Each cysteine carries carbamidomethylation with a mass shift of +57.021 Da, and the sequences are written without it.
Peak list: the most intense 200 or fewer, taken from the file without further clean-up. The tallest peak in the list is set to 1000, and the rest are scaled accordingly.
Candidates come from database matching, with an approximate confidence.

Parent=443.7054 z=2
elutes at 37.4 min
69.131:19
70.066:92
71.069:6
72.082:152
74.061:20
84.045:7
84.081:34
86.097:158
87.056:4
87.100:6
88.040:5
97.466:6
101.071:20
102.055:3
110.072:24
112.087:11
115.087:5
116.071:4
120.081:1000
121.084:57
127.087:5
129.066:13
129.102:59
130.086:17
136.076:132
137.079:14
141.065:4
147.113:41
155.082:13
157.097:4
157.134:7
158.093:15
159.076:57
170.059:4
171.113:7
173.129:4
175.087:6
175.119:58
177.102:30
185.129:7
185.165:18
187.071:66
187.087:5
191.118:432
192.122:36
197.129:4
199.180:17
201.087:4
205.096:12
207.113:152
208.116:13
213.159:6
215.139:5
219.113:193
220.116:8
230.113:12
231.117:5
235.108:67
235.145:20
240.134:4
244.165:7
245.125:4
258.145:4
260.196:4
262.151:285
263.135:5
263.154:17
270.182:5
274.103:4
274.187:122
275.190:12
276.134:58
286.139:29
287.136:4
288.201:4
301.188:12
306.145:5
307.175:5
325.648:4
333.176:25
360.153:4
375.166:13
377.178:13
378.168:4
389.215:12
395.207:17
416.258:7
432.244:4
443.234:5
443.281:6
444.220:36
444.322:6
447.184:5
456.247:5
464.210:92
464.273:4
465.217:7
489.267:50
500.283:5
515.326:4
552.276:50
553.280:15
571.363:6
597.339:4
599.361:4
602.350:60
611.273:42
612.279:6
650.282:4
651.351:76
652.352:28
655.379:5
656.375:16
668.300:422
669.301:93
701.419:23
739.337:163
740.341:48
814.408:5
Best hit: FAGFSDSR (99%)
Chemical formula: C39H55N11O13; Error: -2.1 ppm; Bonds covered: 7 of 7; Precursor neutral mass: 885.396 Da; Order not fixed by the main ion series: none
Peaks accounted for: 88.040 is imm(D), 101.071 is int AG-CO, 112.087 is imm(R-NH3), 120.081 is imm(F), 121.084 is imm(F) isotope, 129.066 is int AG, 158.093 is y1-NH3, 175.119 is y1, 177.102 is int GF-CO, 191.118 is a2, 192.122 is a2 isotope, 205.096 is int GF, 207.113 is int FS-CO, 208.116 is int FS-CO isotope, 219.113 is b2, 220.116 is b2 isotope, 235.108 is int FS, 245.125 is y2-NH3, 262.151 is y2, 263.154 is y2 isotope, 276.134 is b3, 306.145 is y5^2, 325.648 is y6-H2O^2, 360.153 is y3-NH3, 377.178 is y3, 447.184 is y4-NH3, 464.210 is y4, 465.217 is y4 isotope, 611.273 is y5, 612.279 is y5 isotope, 668.300 is y6, 669.301 is y6 isotope, 739.337 is y7, 740.341 is y7 isotope

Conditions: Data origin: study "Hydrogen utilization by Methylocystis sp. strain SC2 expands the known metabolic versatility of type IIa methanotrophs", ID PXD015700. Sample origin: Methylocystis hydrogenophila. Sample details: strain: SC2; material: cells. Digestion protease: trypsin. Data acquired on Q Exactive.